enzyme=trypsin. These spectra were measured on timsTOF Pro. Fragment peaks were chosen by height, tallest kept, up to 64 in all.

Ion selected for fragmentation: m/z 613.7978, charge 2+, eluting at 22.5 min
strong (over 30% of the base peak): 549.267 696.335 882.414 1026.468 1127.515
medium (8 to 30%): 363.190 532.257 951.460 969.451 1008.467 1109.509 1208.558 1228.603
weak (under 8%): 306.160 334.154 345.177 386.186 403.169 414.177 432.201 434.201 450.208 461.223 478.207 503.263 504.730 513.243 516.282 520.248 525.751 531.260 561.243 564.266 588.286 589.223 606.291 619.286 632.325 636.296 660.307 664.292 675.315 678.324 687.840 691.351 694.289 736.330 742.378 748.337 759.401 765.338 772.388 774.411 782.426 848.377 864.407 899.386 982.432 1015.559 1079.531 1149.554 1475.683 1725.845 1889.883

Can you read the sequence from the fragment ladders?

Charge 2+ and m/z 613.7978 put the neutral mass of the precursor at 1225.581 Da.

The y series is read from the C-terminus and starts from water plus a proton (19.018):
y? 363.190: +344.172 = residues not identified by this step
y? 549.267: +186.077 = W
y? 696.335: +147.068 = F
y? 882.414: +186.079 = W
y? 969.451: +87.037 = S
y? 1026.468: +57.017 = G
y? 1127.515: +101.047 = T
MH+ - last y ion: 99.07 = V

b series read N-terminus first; origin at a proton (1.007):
b? 345.177: +344.170 = residues not identified by this step
b? 531.260: +186.083 = W
b? 678.324: +147.064 = F
b? 864.407: +186.083 = W
The last b ion falls 344.17 short of MH+ minus water, which corresponds to residues not identified by this step

Putting the steps together: VTGSWFW[gap 344.172]. This is not a full sequence.

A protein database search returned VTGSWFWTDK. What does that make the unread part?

344.172 = TDK (calculated 344.170)
The whole peptide comes to 1225.577 Da, against 1225.581 measured.

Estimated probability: 99%
Assignments:
306.160,internal WF-CO
334.154,internal WF
345.177,b4
363.190,y3
478.207,internal GSWF
503.263,a5
504.730,y8-H2O^2
513.243,b5-H2O
531.260,b5
549.267,y4
564.266,y9^2
678.324,b6
696.335,y5
864.407,b7
882.414,y6
969.451,y7
1008.467,y8-H2O
1026.468,y8
1109.509,y9-H2O
1127.515,y9